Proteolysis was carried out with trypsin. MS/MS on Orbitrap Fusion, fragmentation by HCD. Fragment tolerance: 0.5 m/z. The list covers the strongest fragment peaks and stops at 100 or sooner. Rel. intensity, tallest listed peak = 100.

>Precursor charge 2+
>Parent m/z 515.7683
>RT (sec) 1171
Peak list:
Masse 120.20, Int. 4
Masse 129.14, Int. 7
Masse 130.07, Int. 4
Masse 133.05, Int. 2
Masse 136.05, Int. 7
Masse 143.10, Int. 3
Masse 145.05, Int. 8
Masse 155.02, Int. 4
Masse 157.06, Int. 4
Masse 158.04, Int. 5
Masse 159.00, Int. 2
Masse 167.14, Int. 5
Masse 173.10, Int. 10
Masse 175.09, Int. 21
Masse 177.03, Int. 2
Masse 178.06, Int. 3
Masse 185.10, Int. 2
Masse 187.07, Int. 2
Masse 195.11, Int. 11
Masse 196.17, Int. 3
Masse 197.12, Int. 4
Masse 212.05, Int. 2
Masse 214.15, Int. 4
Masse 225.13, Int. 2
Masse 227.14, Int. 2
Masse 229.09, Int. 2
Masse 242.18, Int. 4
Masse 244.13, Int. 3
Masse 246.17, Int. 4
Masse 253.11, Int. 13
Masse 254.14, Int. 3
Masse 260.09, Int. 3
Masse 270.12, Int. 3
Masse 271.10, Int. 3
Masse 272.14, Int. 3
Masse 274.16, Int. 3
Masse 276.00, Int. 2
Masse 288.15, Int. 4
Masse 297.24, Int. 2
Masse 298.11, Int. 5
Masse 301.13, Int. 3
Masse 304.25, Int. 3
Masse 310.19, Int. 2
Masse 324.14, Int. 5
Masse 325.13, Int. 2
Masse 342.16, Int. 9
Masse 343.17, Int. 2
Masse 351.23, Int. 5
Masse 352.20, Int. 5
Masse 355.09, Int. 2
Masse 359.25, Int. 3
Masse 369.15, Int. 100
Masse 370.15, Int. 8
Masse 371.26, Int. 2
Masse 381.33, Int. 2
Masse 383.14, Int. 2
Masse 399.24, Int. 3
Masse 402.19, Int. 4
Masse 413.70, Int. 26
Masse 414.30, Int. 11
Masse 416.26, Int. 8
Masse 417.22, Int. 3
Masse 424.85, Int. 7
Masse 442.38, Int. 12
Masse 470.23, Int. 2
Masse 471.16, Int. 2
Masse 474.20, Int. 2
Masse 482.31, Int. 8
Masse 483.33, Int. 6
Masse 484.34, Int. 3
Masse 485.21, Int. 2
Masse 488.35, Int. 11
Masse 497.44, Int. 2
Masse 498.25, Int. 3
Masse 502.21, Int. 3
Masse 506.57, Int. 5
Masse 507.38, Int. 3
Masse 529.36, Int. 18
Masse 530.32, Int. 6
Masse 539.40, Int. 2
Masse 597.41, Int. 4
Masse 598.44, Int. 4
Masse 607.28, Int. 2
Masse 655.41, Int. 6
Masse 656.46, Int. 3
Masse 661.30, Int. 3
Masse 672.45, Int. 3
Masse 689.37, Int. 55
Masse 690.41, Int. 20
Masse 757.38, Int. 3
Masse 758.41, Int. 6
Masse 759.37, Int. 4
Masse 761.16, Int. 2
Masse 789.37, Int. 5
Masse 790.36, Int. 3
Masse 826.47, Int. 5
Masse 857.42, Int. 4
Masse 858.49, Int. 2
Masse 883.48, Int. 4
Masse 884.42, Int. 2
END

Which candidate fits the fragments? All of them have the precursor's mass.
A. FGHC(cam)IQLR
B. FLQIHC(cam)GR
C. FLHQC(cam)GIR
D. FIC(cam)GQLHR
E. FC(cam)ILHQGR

Option: A; peptide: FGHC(cam)IQLR. The number of matched b and y ions is 11 for A, 5 for B, 6 for C, 4 for D and 4 for E.

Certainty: 0.99
Fragment matches:
y1-18 157.06
y1 175.09
b2-18 187.07
y2 288.15
b3-18 324.14
b3 342.16
y3-17 399.24
y6^2 413.70
y3 416.26
y7^2 442.38
b4 502.21
y4 529.36
y4 M+1 530.32
y5 689.37
y5 M+1 690.41
y6 826.47
y7 883.48
y7 M+1 884.42